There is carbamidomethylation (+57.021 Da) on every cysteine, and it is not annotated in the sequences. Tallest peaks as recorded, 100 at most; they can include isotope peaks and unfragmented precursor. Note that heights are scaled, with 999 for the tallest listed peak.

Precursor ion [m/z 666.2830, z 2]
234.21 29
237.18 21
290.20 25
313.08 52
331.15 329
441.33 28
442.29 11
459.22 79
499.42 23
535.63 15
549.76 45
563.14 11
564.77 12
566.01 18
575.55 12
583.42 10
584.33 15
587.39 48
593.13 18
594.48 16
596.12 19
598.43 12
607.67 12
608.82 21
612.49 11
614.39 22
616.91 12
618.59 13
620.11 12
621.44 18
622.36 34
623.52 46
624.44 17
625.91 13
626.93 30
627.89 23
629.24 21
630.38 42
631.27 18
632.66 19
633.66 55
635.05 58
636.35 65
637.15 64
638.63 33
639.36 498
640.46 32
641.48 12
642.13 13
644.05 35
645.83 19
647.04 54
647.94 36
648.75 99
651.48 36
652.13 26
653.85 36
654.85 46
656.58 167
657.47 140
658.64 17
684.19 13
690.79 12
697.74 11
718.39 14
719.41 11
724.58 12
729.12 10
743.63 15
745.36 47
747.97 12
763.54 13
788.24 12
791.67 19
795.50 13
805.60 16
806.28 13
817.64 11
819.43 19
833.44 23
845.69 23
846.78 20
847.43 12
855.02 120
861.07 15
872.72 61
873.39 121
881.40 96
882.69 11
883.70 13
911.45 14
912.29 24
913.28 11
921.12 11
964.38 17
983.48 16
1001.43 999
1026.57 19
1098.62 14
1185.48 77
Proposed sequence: HVMMDMQQPSQ (confident)
Molecular formula: C53H86N16O18S3
Monoisotopic mass: 1330.5468 Da
Error: +3.5 ppm
Intensity explained: 40%
Source protein: Small ribosomal subunit protein uS17m (MRPS17, Q03246)
Position in protein: 227-237
Species: Saccharomyces cerevisiae
Precursor neutral mass: 1330.551 Da
Residues the ladder does not order: H1-V2
Fragment matches: 1001.43: b8; 331.15: y3; 873.39: b7; 459.22: y4; 1185.48: b10; 313.08: y3-18; 587.39: y5; 745.36: b6; 234.21: y2; 441.33: y4-18; 833.44: y7; 614.39: b5; 237.18: b2; 442.29: y4-18 isotope

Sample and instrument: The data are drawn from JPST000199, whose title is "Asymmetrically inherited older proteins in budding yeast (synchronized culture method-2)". This sample is of Saccharomyces cerevisiae origin. Digest: trypsin. Source instrument: LTQ Orbitrap. MS2 resolution: low (0.5 m/z tolerance).